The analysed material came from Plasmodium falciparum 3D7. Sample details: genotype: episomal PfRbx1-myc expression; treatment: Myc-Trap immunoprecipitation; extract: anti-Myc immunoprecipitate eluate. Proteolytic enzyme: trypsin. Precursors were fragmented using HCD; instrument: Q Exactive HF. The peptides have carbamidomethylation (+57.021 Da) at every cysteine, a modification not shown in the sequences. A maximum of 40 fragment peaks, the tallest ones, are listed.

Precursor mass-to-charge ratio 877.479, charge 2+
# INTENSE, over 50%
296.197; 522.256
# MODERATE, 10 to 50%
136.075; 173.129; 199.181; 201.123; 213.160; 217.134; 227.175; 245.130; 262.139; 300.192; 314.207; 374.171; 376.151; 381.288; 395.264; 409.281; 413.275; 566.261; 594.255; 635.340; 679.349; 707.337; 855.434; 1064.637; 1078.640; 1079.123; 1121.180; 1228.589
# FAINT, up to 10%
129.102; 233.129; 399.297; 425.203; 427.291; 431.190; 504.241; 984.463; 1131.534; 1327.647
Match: LISIVPFEGYLPYDK 99%
Modified residues: none
Molecular formula: C86H128N16O23
Calculated mass: 1752.9338 Da
Bonds covered: 10 of 14
Order not fixed by the main ion series: E8-Y10, D14-K15
Assignments: 522.256 = y4+, 296.197 = b3-H2O+, 1228.589 = y10+, 199.181 = a2+, 227.175 = b2+, 314.207 = b3+, 201.123 = int IS, 409.281 = b4-H2O+, 300.192 = int SIV, 707.337 = int PFEGYL, 594.255 = int PFEGY, 173.129 = int IS-CO, 635.340 = y5+, 374.171 = int PFE, 262.139 = y2+, 376.151 = int PYD, 413.275 = int ISIV, 136.075 = Y immonium, 245.130 = int PF, 217.134 = int PF-CO, 213.160 = int IV, 399.297 = a4+, 984.463 = y8+, 129.102 = y1-H2O+, 427.291 = b4+, 431.190 = int PFEG, 425.203 = y3+, 1131.534 = y9+, 504.241 = y4-H2O+, 1327.647 = y11+